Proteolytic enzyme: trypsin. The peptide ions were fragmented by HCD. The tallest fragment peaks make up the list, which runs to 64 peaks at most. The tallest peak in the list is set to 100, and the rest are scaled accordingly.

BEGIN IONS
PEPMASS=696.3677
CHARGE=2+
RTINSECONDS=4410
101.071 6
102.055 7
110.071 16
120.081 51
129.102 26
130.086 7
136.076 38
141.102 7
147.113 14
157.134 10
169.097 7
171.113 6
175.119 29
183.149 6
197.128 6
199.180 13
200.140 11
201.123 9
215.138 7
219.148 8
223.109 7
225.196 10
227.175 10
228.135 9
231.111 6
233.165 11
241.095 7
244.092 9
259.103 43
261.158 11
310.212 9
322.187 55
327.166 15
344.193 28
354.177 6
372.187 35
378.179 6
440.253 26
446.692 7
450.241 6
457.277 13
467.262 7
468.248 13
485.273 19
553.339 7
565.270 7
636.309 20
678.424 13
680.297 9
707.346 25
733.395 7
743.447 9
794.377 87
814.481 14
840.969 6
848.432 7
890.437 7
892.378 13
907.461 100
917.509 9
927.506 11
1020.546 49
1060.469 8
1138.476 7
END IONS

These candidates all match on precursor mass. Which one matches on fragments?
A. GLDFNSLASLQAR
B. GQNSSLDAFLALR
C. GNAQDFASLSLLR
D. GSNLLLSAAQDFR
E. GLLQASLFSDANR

Answer: D (GSNLLLSAAQDFR).

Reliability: very strong, 99%
Labelled peaks: 101.071 -> immonium Q | 120.081 -> immonium F | 175.119 -> y1 | 199.180 -> int(LL-CO) | 200.140 -> int(NL-CO) | 201.123 -> int(LS) | 227.175 -> int(LL) | 228.135 -> int(NL) | 231.111 -> a3 | 241.095 -> b3-H2O | 244.092 -> int(QD) | 259.103 -> b3 | 322.187 -> y2 | 344.193 -> a4 | 354.177 -> y6++ | 372.187 -> b4 | 457.277 -> a5 | 467.262 -> b5-H2O | 468.248 -> b5-NH3 | 485.273 -> b5 | 565.270 -> y4 | 636.309 -> y5 | 707.346 -> y6 | 794.377 -> y7 | 890.437 -> y8-NH3 | 907.461 -> y8 | 1020.546 -> y9